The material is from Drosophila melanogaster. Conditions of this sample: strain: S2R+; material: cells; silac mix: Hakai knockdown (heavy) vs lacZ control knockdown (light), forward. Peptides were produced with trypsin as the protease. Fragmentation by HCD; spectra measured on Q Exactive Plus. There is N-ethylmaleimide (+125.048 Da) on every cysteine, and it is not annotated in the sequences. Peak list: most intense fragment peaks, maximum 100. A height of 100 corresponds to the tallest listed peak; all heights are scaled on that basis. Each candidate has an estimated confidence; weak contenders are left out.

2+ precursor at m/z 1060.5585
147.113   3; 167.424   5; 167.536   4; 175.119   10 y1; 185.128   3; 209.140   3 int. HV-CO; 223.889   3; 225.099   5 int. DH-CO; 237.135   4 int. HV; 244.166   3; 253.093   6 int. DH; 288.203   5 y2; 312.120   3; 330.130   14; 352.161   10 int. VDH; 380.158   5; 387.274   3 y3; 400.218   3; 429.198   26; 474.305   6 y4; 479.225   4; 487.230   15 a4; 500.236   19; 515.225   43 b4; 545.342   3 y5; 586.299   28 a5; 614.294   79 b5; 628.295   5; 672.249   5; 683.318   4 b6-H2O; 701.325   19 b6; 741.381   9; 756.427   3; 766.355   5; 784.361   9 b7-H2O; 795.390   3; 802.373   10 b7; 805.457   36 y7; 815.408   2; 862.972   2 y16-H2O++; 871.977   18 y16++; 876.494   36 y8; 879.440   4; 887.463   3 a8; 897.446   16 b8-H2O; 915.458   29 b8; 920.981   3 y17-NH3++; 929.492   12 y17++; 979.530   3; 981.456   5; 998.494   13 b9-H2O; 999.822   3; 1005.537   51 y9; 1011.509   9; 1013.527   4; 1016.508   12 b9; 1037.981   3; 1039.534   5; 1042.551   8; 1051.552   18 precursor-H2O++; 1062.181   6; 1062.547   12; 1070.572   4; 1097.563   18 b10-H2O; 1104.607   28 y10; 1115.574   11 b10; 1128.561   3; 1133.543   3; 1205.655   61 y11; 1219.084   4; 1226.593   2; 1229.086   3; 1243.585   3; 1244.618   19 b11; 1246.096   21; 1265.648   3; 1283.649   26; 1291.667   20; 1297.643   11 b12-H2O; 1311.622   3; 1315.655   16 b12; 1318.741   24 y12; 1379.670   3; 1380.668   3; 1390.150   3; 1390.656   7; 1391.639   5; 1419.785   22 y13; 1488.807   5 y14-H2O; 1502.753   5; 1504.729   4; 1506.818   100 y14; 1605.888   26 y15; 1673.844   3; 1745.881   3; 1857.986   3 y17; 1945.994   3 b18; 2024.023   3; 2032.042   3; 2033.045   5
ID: YVDHVSTLTVEAPYASVLR - 0.99
PTMs: none
Calculated mass: 2119.0950 Da
Explained intensity: 72%
Backbone bonds with an ion: 16 of 18